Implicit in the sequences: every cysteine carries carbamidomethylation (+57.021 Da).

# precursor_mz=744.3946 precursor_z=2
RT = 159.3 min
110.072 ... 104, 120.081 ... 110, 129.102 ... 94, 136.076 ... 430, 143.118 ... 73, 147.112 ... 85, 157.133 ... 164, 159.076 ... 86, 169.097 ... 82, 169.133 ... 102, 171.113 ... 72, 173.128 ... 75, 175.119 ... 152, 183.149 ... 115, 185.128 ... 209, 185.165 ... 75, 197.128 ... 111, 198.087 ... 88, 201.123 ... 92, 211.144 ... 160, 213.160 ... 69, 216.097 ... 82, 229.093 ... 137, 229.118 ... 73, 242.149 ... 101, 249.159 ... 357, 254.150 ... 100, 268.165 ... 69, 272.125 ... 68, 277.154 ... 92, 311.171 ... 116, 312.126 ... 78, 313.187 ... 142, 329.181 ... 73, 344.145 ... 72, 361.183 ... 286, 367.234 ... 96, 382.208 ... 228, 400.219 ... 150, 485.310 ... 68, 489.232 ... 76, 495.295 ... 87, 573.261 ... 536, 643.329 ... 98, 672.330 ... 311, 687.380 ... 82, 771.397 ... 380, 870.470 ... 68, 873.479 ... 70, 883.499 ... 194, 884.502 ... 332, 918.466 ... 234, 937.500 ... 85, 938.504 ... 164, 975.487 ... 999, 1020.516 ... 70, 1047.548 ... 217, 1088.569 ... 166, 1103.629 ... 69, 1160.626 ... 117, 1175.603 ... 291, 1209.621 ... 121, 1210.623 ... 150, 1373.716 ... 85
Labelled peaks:
y_1+ +R 175.119
y_3+ +GE 361.183
y_5+ +PD 573.261
y_6+ +V 672.330
y_7+ +V 771.397
y_8+ +F 918.466
y_9+ +G 975.487
y_10+ +L 1088.569
y_11+ +S 1175.603
b_2+ +AL 185.128
b_3+ +Q 313.187
b_4+ +S 400.219
y_12-H2O++ 643.329
b_4-H2O+ 382.208
b_5-H2O+ 495.295
a_2+ 157.133
internal LG-CO 143.118
internal VP-CO 169.133
internal LG 171.113
internal SL-CO 173.128
internal VP 197.128
internal QS-H2O 198.087
internal SL 201.123
internal QS 216.097
internal LQ 242.149
internal LQS-H2O 311.171
internal LQS 329.181
imm(F) 120.081
Ranking: {"ALQSLGFVVPDGER": "confident"}
Modified residues: none
Formula: C66H106N18O21
Monoisotopic mass: 1486.7780 Da
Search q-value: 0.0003
Stretches of unproven order: A1-L2, P10-D11, G12-E13

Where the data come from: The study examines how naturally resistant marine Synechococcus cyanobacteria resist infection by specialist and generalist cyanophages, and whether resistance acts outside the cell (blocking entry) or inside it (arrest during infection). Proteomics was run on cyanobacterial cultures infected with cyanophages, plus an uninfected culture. Experimental condition: organism: Synechococcus; treatment: cyanophage infection. The enzyme used for digestion was trypsin. Acquisition: HCD on Q Exactive.